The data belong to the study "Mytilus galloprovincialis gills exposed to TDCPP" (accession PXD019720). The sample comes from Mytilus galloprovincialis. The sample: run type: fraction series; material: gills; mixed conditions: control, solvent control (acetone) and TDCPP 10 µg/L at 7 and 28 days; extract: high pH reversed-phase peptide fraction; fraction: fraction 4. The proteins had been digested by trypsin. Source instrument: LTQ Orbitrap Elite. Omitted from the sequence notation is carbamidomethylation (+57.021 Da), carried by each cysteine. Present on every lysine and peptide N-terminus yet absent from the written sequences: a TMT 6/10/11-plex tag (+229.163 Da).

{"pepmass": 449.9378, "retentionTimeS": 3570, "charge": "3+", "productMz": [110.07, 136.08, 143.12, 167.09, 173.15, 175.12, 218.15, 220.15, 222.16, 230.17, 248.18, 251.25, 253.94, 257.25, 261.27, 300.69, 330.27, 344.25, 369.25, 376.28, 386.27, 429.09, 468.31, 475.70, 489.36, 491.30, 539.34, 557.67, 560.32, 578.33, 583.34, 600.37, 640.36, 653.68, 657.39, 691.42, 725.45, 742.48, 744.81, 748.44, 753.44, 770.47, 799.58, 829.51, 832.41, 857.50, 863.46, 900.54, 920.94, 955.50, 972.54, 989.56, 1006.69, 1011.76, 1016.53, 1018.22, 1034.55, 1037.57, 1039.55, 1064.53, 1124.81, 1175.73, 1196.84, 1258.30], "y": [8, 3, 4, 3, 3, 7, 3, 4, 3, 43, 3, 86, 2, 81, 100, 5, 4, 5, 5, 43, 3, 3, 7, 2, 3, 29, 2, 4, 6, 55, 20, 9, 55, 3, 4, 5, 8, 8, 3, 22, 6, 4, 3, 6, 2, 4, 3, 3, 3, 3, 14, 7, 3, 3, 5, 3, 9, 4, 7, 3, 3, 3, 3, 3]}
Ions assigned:
y1 +K 376.28
y2 +D 491.30
y3 +S 578.33
y4 +L 691.42
y5 +G 748.44
y6 +D 863.46
b1 +R 386.27
b3 +VD 600.37
b3++ 300.69
b4 +G 657.39
b5 +L 770.47
b6 +S 857.50
b7 +D 972.54
y3-H2O 560.32
b2-NH3 468.31
b3-NH3 583.34
b4-NH3 640.36
b5-NH3 753.44
b7-NH3 955.50
a5 742.48
a6 829.51
whole tag 230.17
Possible identities:
* RVDGLSDK (very high, 99%)
Share of listed intensity explained: 46%; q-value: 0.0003; Measured neutral mass: 1346.792 Da